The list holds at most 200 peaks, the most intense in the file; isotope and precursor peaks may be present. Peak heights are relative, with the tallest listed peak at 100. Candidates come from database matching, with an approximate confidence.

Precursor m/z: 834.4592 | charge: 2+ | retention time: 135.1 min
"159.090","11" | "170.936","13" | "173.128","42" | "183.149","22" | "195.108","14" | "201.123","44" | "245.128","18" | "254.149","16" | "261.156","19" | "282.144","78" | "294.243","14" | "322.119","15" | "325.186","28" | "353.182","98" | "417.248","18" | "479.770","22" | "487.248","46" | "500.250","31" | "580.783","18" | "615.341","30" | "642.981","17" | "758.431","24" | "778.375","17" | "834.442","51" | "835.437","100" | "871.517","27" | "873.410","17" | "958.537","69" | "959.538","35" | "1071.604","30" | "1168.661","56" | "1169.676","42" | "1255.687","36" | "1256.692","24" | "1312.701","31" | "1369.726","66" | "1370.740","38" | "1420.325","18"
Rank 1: [-18.0106]-EVAAFPLPFVKPENK (prob. 75%)
Assigned peaks:
245.128,int FP
254.149,a3
261.156,y2
282.144,b3
325.186,a4
353.182,b4
479.770,y8 2+
487.248,y4
500.250,b5
615.341,y5
958.537,y8
959.538,y8 M+1
1071.604,y9
1168.661,y10
1369.726,y12-NH3
1370.740,y12-NH3 M+1

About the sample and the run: The origin of the sample is Homo sapiens. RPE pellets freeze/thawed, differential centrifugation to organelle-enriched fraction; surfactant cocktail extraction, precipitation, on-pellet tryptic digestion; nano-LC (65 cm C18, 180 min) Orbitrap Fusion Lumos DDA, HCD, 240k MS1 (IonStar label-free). Conditions of this sample: material: retinal pigment epithelium, organelle-enriched fraction; clinical group: early AMD (Minnesota Grading System stage 2). Enzyme: trypsin. Instrument = Orbitrap Fusion Lumos.